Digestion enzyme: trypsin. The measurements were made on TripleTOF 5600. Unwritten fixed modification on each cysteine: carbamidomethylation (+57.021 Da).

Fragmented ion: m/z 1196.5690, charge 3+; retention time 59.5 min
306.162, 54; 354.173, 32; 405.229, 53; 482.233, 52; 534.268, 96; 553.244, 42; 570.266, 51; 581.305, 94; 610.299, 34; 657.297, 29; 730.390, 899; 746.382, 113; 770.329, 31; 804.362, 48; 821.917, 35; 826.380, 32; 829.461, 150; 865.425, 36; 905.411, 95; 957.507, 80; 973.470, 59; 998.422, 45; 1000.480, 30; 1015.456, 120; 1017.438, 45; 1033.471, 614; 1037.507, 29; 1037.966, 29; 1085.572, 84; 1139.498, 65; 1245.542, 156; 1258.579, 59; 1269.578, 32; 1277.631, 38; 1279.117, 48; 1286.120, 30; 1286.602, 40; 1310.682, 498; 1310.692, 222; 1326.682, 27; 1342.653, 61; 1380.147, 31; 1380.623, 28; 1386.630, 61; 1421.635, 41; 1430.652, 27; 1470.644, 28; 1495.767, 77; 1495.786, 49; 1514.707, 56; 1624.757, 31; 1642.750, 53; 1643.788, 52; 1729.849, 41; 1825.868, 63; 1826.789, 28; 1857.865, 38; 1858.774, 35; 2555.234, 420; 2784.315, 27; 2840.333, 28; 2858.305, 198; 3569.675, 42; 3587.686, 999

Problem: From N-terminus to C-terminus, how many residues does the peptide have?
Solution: 31 residues in total.

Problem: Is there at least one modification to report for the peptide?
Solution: Yes, the peptide has deamidation on Q16.

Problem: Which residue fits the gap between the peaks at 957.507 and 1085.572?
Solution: The separation is 128.065, consistent with glutamine (Q) at residue mass 128.059.

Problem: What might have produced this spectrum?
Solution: QQQGQSFTQPQQQQSQ[+0.9840]SFGQPQQQVPVEVMR
P(correct): 95%
Not ruled out: none found

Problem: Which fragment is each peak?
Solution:
- y2, 306.162
- y3, 405.229
- y4, 534.268
- y6, 730.390
- y7, 829.461
- y8, 957.507
- y9, 1085.572
- y11, 1310.692
- y13, 1495.767
- y14(2+), 821.917
- y15, 1729.849
- y15(2+), 865.425
- y17(2+), 973.470
- y18(2+), 1037.507
- y22, 2555.234
- y24, 2784.315
- b5, 570.266
- b6, 657.297
- b7, 804.362
- b8, 905.411
- b9, 1033.471
- b11, 1258.579
- b12, 1386.630
- b13, 1514.707
- b14, 1642.750
- b25, 2858.305
- b5-NH3, 553.244
- b9-H2O, 1015.456
- b14-H2O, 1624.757
- b25-H2O, 2840.333
- precursor, 3587.686
- int. QPQQ, 482.233
- int. PQQQV, 581.305